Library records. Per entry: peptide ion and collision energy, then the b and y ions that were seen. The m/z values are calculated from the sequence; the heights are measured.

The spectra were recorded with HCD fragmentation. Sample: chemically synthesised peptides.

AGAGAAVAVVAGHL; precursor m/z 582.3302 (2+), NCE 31
129.07 210 b2
132.10 20 y1
200.10 290 b3
257.12 410 b4
269.16 390 y2
326.18 380 y3
328.16 579 b5
397.22 490 y4
399.20 460 b6
496.29 430 y5
498.27 160 b7
516.78 10 b13^2
569.30 100 b8
595.36 360 y6
666.39 999 y7
668.37 40 b9
765.46 609 y8
767.44 20 b10
836.50 609 y9
907.54 130 y10
964.56 200 y11
1035.59 20 y12
1092.62 10 y13

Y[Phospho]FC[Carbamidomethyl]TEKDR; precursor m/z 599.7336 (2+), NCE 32
175.12 290 y1
290.15 150 y2
391.11 220 b2
404.68 659 y6^2
418.24 290 y3
478.22 490 y7^2
547.28 340 y4
551.14 230 b3
648.33 789 y5
652.18 10 b4
808.36 999 y6
955.43 80 y7
1024.35 80 b7

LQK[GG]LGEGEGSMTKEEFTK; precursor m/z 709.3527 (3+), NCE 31
147.11 280 y1
242.15 360 b2
248.16 190 y2
391.21 40 y6^2
395.23 150 y3
441.73 110 y7^2
484.29 400 b3
507.25 50 y8^2
524.27 100 y4
550.77 40 y9^2
579.28 270 y10^2
597.37 130 b4
653.31 210 y5
672.31 440 y12^2
736.83 140 y13^2
765.34 999 y14^2
781.41 170 y6
783.44 50 b6
821.89 799 y15^2
882.46 250 y7
942.95 939 y16^2
990.47 60 b17^2
1013.50 160 y8
1100.53 80 y9
1157.55 230 y10
1343.61 90 y12
1529.68 100 y14

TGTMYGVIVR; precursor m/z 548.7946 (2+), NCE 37
159.08 240 b2
175.12 310 y1
260.12 310 b3
274.19 70 y2
387.27 140 y3
419.24 10 y7^2
486.34 90 y4
543.36 829 y5
706.42 999 y6
837.47 360 y7
938.51 100 y8
995.53 60 y9